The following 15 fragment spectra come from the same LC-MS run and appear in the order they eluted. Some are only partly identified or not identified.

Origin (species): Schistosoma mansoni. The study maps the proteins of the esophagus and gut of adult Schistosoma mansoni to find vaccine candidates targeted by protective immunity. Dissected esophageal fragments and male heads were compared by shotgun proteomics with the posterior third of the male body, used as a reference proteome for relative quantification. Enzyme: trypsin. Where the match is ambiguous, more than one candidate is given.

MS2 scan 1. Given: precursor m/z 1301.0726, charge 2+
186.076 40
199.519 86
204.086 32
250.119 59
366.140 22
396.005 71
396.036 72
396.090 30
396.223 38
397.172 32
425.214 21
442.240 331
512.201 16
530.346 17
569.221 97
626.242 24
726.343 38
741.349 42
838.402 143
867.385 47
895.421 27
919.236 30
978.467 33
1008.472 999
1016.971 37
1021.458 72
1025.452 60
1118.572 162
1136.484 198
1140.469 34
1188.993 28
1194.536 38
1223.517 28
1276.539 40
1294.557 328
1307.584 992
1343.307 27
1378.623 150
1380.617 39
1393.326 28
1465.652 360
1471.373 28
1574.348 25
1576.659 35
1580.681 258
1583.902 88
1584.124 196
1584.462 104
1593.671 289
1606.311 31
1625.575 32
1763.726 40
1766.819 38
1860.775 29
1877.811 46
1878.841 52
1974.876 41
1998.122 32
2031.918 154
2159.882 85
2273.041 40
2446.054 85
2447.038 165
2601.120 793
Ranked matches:
#1 GPP[Oxidation]GEDGPP[Oxidation]GKDSAP[Oxidation]GEP[Oxidation]GPP[Oxidation]GEP[Oxidation]GPR, probability 0.65
Marked peaks: y10+ (1008.47), y13+ (1307.58), precursor+ (2601.12), y15+ (1465.65), y4+ (442.24), b14+ (1294.56), b17+ (1593.67), y16+ (1580.68), b12+ (1136.48), y25+ (2447.04), y14+ (1378.62), y8+ (838.40), b6+ (569.22), b23+ (2159.88), b11+ (1021.46), b3-H2O+ (250.12), y19+ (1878.84), y7+ (741.35), b19+ (1763.73), b14-H2O+ (1276.54), y12+ (1194.54), internal PP[Oxidation]GK (396.22), y21++ (1016.97), internal PP[Oxidation]GE (397.17), b20+ (1860.78), b13+ (1223.52), y9+ (895.42), b7+ (626.24), y4-NH3+ (425.21), internal PP[Oxidation]GED (512.20)

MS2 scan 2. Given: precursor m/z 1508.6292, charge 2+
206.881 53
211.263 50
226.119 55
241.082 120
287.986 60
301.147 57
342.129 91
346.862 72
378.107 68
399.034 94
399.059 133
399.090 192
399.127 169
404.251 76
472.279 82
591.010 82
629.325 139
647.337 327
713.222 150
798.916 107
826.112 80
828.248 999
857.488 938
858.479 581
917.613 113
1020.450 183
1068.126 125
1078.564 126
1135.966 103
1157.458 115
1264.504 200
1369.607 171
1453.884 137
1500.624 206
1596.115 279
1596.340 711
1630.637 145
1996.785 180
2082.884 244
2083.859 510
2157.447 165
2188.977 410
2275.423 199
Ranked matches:
#1 ETEESDDKPKVEDLDEDEEDENKEK, carrying a sodium ion in place of a proton (+21.982 Da) at an undetermined site, probability 0.40
Marked peaks: b7+ (828.25), y18+ (2188.98), y5+ (647.34), y10+ (1264.50), y8+ (1020.45), b17+ (1996.79), b6+ (713.22), y5-H2O+ (629.33), y3+ (404.25)

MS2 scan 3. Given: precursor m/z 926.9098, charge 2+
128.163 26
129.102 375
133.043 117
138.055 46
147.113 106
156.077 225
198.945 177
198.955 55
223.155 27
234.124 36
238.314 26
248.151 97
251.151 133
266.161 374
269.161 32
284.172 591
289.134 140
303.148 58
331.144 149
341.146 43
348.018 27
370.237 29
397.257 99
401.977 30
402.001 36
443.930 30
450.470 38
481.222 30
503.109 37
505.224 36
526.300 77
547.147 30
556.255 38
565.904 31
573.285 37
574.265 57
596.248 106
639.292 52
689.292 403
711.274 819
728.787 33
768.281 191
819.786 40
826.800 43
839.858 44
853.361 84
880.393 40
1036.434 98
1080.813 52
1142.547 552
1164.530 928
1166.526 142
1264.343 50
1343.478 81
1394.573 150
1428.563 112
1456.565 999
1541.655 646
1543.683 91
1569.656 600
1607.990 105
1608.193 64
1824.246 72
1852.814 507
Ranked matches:
#1 IGC[Carbamidomethyl]KDDPENFEEIHK with a sodium ion in place of a proton (+21.982 Da); the site is not settled, probability 0.90
Marked peaks: b12+ (1456.57), y9+ (1164.53), a13+ (1541.66), b13+ (1569.66), y2+ (284.17), precursor+ (1852.81), b6+ (689.29), y1-H2O+ (129.10), y2-H2O+ (266.16), internal PE[Cation:Na]NFEE (768.28), y11+ (1394.57), b3+ (331.14), internal C[Carbamidomethyl]K (289.13), internal IH (251.15), imm(C(cam)) (133.04), a12+ (1428.56), y1+ (147.11), y3+ (397.26), y4+ (526.30), a3+ (303.15), b5+ (574.27), b5-H2O+ (556.26), b12++ (728.79), internal IH-CO (223.16)

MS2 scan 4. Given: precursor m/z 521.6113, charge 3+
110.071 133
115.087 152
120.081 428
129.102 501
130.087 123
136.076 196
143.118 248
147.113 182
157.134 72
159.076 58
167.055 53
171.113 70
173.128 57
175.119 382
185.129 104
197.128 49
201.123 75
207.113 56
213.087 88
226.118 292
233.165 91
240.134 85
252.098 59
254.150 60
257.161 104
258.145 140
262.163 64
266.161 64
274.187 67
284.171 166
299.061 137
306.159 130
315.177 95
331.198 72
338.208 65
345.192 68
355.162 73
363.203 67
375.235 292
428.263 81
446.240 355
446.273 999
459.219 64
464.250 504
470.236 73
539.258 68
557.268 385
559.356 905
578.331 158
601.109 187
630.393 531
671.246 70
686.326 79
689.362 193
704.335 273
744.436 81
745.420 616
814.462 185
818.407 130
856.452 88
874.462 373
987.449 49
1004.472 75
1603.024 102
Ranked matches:
#1 KAYTPQEN[Deamidated]ALATVR, probability 0.99
Order taken from the database: K1-Y3, P5-Q6
Marked peaks: y4+ (446.27), y5+ (559.36), y7+ (745.42), y6+ (630.39), b4+ (464.25), y1+ (175.12), y8+ (874.46), b4-H2O+ (446.24), internal PQ (226.12), y3+ (375.24), imm(Y) (136.08), b6+ (689.36), b7+ (818.41), internal AL (185.13), y2-NH3+ (257.16), y8-H2O+ (856.45), y4-H2O+ (428.26), b9+ (1004.47), internal TV (201.12), internal PQE (355.16), internal AL-CO (157.13), b3-H2O+ (345.19), b3+ (363.20), y2+ (274.19), internal TV-CO (173.13), b9-NH3+ (987.45)

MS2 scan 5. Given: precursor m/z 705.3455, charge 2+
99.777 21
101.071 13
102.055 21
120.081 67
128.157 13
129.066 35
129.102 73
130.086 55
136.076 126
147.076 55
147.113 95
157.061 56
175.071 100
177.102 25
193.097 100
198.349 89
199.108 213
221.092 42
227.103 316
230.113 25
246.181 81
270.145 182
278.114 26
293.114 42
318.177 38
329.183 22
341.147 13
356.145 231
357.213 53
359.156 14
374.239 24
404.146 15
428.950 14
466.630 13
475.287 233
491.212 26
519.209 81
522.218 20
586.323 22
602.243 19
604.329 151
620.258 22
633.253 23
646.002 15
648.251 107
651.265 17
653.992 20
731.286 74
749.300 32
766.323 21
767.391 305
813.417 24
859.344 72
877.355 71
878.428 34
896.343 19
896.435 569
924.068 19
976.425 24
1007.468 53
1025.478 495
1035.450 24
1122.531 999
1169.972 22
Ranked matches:
#1 SSLPEEYETQVK, probability 0.99
Order taken from the database: none
Marked peaks: y9+ (1122.53), y7+ (896.44), y8+ (1025.48), internal PE (227.10), y6+ (767.39), y4+ (475.29), internal PEE (356.15), internal PE-CO (199.11), b3-H2O+ (270.15), y5+ (604.33), imm(Y) (136.08), internal PEEYE (648.25), b2+ (175.07), y1+ (147.11), y2+ (246.18), internal PEEY (519.21), y1-H2O+ (129.10), b2-H2O+ (157.06), a2+ (147.08), y1-NH3+ (130.09), y8-H2O+ (1007.47), y3-NH3+ (357.21), internal EY (293.11), y7-H2O+ (878.43), internal PEEYET (749.30), internal TQ (230.11), y3+ (374.24), internal TQV (329.18), y5-H2O+ (586.32), imm(E) (102.06), internal YETQ (522.22), internal ETQ (359.16), imm(Q) (101.07), internal ETQ-H2O (341.15)

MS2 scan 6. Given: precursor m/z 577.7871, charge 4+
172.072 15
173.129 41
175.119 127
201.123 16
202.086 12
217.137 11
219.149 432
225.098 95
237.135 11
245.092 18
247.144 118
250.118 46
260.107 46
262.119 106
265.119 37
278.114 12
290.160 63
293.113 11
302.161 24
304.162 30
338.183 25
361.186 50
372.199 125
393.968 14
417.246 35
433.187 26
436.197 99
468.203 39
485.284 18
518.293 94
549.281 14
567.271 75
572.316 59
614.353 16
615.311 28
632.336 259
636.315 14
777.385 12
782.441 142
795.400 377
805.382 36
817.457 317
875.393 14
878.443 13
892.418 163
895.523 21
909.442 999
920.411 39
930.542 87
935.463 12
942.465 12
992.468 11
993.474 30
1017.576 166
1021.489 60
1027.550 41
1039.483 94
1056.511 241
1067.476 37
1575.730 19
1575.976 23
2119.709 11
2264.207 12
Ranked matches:
#1 MAQHVPTLHPTSEELSIGGM[Oxidation]R with an M+1 precursor, probability 0.90
Order taken from the database: M1-H4, P6-L15, G18-M20
Marked peaks: y1+ (175.12), y4-CH4SO+ (372.20), y4+ (436.20), b5+ (567.27), y6-CH4SO+ (572.32), b4+ (468.20), y5-CH4SO+ (485.28), y6+ (636.32), y5+ (549.28)

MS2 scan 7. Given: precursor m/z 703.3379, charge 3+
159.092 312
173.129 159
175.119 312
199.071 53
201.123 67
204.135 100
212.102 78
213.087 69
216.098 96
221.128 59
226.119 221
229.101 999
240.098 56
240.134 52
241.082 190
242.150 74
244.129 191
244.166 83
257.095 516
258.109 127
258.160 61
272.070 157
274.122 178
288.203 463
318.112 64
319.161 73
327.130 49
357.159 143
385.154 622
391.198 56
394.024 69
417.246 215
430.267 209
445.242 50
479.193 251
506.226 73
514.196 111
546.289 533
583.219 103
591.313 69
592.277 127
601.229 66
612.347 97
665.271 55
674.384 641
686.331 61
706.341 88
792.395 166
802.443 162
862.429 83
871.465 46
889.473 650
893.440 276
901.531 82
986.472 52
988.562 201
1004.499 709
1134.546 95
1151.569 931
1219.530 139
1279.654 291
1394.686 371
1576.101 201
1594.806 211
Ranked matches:
#1 C[Carbamidomethyl]LQ[Ammonia-loss]ESIDKFDSQKEELR, probability 0.75
Marked peaks: y9+ (1151.57), y8+ (1004.50), y7+ (889.47), y5+ (674.38), b3+ (385.15), y4+ (546.29), y2+ (288.20), y11+ (1394.69), y1+ (175.12), y10+ (1279.65), y3+ (417.25), y13+ (1594.81), internal DK (244.13), internal Q[Ammonia-loss]E (241.08), b2+ (274.12), y6+ (802.44), internal SI-CO (173.13), a3+ (357.16), b10+ (1219.53), b4+ (514.20), b5-H2O+ (583.22), internal SQ (216.10), y9-NH3+ (1134.55), y14++ (862.43), internal DKFD (506.23), internal Q[Ammonia-loss]E-CO (213.09), internal SI (201.12), b5+ (601.23), internal DKF (391.20), y7++ (445.24), y7-H2O+ (871.47)

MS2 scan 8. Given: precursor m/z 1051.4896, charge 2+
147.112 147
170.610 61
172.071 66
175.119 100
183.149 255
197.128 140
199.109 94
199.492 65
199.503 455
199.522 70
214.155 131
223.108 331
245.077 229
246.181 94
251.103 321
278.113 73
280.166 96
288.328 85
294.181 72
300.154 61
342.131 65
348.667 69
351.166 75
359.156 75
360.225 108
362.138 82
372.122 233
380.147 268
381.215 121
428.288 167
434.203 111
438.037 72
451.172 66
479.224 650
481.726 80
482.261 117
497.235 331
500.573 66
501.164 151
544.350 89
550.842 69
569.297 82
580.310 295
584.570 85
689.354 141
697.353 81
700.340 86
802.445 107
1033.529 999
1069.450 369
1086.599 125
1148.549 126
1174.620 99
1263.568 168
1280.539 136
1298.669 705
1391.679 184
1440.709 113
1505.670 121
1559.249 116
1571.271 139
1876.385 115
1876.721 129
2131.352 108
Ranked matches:
#1 C[Pyro-carbamidomethyl]LDEPIKDDPNLEGYNVK, probability 0.70
Marked peaks: y9+ (1033.53), b9+ (1069.45), y5+ (580.31), b3+ (372.12), y12+ (1391.68), b4+ (501.16), y1+ (147.11), b11+ (1280.54), y10+ (1148.55), internal GYNV (434.20), y3+ (360.23), y2+ (246.18), internal KDD (359.16), internal DEP (342.13), internal LEG (300.15)

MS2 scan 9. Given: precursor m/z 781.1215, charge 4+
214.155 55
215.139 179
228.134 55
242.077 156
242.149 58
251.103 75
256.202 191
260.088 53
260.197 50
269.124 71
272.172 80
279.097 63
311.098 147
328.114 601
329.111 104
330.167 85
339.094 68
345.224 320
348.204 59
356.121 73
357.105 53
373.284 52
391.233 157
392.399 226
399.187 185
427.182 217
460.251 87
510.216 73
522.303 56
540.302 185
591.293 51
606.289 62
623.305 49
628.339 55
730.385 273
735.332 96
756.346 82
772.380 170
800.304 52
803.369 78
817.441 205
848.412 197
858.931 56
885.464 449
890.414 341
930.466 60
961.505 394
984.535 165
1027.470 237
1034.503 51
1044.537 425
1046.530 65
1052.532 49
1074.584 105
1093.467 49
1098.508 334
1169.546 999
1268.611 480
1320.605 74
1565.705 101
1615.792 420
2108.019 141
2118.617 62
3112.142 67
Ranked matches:
#1 N[Deamidated]GSNPDDVTIDYLTPLHVAAHC[Carbamidomethyl]GNVDVAR, probability 0.90
Order taken from the database: N1-S3, N4-V8, T9-I10, D11-L13, T14-H17, G23-V25, V27-R29
Marked peaks: y11+ (1169.55), internal PDD (328.11), y12+ (1268.61), y8+ (890.41), y10+ (1098.51), y3+ (345.22), y7+ (730.39), y9+ (1027.47), internal PDDV (427.18), b3-H2O+ (242.08), y19+ (2108.02), y4+ (460.25), internal TID (330.17), b4-H2O+ (356.12), internal PLH (348.20), internal VAA (242.15), y16++ (858.93), b4-NH3+ (357.11), b3+ (260.09), b8+ (800.30)

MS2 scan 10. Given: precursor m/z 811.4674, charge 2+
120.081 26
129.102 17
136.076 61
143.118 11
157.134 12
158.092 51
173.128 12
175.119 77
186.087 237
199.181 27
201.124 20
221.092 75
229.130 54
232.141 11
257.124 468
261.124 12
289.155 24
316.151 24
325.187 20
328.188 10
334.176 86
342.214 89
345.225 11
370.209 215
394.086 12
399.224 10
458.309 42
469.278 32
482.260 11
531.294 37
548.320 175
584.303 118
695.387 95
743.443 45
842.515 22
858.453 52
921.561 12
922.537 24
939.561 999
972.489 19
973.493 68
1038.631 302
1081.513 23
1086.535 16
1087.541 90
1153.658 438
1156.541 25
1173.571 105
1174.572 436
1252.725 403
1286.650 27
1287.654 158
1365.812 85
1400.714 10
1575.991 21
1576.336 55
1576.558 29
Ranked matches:
#1 [Carbamidomethyl]-AGAIVDVPVGVELLGR, probability 0.70
Marked peaks: y9+ (939.56), b3+ (257.12), y11+ (1153.66), y12+ (1252.73), y10+ (1038.63), b2+ (186.09), b4+ (370.21), b6+ (584.30), a4+ (342.21), y13+ (1365.81), y1+ (175.12), a3+ (229.13), a2+ (158.09), y7+ (743.44), y4+ (458.31), b5+ (469.28), y9-NH3+ (922.54), y8+ (842.52), internal PVGVE (482.26), y3+ (345.23), y2+ (232.14), internal IVD (328.19), internal AIVD (399.22)

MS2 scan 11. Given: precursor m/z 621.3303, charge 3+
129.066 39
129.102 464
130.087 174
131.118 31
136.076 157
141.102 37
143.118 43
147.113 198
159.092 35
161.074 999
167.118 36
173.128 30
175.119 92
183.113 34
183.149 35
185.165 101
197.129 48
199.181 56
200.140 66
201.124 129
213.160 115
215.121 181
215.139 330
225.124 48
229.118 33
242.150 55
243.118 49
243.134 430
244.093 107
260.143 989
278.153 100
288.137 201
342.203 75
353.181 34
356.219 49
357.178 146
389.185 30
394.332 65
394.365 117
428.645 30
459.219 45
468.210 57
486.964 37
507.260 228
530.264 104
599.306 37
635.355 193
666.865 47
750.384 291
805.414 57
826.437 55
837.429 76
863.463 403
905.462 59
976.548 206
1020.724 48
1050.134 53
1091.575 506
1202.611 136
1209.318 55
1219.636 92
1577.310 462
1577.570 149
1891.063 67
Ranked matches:
#1 [Carbamidomethyl]-MVLELQDLLDKTQMK, probability 0.70
Marked peaks: a1+ (161.07), a2+ (260.14), y9+ (1091.58), y1-H2O+ (129.10), internal LE (243.13), y7+ (863.46), internal LE-CO (215.14), y6+ (750.38), y4+ (507.26), y8+ (976.55), b2+ (288.14), y1+ (147.11), y5+ (635.36), y1-NH3+ (130.09), internal LQD (357.18), y10-NH3+ (1202.61), internal DL-CO (201.12), internal VL (213.16), internal QD (244.09), b4+ (530.26), internal VL-CO (185.17), y2+ (278.15), y10+ (1219.64), internal VLE (342.20), internal LQ (242.15), internal LEL (356.22), internal LE-H2O (225.12), y11++ (666.87), internal DL (229.12), y3-NH3+ (389.19)

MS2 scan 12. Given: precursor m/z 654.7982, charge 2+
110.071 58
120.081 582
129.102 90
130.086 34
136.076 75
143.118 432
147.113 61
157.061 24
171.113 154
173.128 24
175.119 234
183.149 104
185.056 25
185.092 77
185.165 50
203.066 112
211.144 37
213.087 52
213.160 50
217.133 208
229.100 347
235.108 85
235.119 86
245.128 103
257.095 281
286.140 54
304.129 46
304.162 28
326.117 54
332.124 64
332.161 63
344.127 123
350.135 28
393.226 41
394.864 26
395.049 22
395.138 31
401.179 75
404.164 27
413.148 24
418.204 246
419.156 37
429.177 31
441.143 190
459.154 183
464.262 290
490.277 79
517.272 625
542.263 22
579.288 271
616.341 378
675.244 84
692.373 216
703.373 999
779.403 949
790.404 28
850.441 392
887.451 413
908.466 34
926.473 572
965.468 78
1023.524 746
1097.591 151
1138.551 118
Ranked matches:
#1 C[Pyro-carbamidomethyl]LSDFSVVNER, probability 0.75
Marked peaks: y6+ (703.37), y4+ (517.27), imm(F) (120.08), y7+ (850.44), y5+ (616.34), a2+ (229.10), b2+ (257.10), y3+ (418.20), y1+ (175.12), b4-H2O+ (441.14), b4+ (459.15), b3+ (344.13), internal SD (203.07), internal FS (235.11), b6-H2O+ (675.24), y8+ (965.47), y3-NH3+ (401.18), internal SDF-H2O (332.12), b3-H2O+ (326.12), y2+ (304.16), internal SDF (350.14), internal SD-H2O (185.06)

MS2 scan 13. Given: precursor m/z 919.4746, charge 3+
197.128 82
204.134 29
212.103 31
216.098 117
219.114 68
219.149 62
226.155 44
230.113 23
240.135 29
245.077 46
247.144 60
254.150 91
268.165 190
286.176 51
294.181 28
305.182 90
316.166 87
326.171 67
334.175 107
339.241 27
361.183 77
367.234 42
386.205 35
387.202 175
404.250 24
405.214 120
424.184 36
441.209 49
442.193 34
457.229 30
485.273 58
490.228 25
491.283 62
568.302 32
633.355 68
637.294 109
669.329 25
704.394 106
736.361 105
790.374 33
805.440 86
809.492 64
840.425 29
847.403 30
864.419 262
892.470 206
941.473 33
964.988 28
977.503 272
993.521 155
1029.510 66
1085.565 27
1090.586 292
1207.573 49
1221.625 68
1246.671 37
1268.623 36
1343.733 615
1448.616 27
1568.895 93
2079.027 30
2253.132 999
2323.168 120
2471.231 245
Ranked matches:
#1 SQLGVTTQSYLDELDLTSTAAASVTGK, probability 0.90
Order taken from the database: S1-Q2, L3-G4, T6-L14, D15-L16, G26-K27
Marked peaks: y10+ (892.47), y11+ (993.52), b2+ (216.10), y8+ (704.39), y3+ (305.18), y9+ (805.44), y7+ (633.36), y13+ (1221.63), y5+ (491.28), b5+ (485.27), b4+ (386.21), y2+ (204.13), y4+ (404.25)

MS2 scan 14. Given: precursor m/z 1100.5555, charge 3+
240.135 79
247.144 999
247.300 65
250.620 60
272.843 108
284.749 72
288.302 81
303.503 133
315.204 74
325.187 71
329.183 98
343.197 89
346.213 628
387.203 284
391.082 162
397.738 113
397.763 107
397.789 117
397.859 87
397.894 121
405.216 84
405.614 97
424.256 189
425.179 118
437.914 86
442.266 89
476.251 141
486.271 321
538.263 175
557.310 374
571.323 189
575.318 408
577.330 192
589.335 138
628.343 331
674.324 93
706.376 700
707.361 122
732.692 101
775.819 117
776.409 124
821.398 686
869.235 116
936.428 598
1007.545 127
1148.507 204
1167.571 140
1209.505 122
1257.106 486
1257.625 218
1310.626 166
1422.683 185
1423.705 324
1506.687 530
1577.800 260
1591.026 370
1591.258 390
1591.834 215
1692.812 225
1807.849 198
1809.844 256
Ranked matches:
#1 VFVVSAALPTLPLQIEDAMRPDDDETTLSR, probability 0.90
Order taken from the database: V1-F2, V4-L8, P9-D17, A18-R20, P21-D22, T26-R30
Marked peaks: b2+ (247.14), y6+ (706.38), y7+ (821.40), b3+ (346.21), y8+ (936.43), y13+ (1506.69), y22++ (1257.11), y10+ (1148.51), y5+ (577.33), internal VSAA (329.18), internal SAAL (343.20)

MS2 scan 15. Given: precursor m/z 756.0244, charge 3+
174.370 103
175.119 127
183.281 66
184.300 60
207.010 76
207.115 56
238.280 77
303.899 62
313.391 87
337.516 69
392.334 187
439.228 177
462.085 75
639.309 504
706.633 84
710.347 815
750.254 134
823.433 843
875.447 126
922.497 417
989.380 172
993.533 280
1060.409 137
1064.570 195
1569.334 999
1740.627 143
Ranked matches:
#1 N[Deamidated]GSMGGMNPAAAAAAAVLAAEYTR, probability 0.70
#2 NGSMGGMN[Deamidated]PAAAAAAAVLAAEYTR, probability 0.10
Too few site-determining ions to place the modification firmly.
Marked peaks (top candidate): y7+ (823.43), y6+ (710.35), y5+ (639.31), y8+ (922.50), y9+ (993.53), y10+ (1064.57), y3+ (439.23), b11+ (989.38), b12+ (1060.41), b8+ (750.25), y1+ (175.12)